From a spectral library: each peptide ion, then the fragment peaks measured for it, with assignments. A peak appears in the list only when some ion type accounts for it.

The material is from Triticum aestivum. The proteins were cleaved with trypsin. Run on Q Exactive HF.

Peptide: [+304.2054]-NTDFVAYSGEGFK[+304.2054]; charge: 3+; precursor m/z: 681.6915
102.055 12 immonium E
136.075 100 immonium Y
187.071 10 int GE
305.210 10 cleaved tag
419.253 11 b1
451.314 48 y1
598.381 14 y2
635.326 67 b3
655.403 35 y3
754.399 11 a4
782.393 82 b4
841.467 20 y5
853.465 8 a5
881.460 46 b5
928.498 15 y6
952.498 67 b6
1115.553 8 b7
Confidence: 0.99

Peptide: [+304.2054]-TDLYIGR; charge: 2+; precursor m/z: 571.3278
112.087 12 immonium R-NH3
136.075 34 immonium Y
158.092 18 y1-NH3
175.119 62 y1
215.113 15 y2-NH3
232.140 13 y2
249.159 9 int LY-CO
277.154 10 int LY
328.197 12 y3-NH3
345.223 12 y3
508.287 15 y4
521.283 52 b2
562.322 16 prec-H2O²⁺
621.370 100 y5
634.367 31 b3
736.397 19 y6
769.435 8 a4
797.430 27 b4
Confidence: 0.99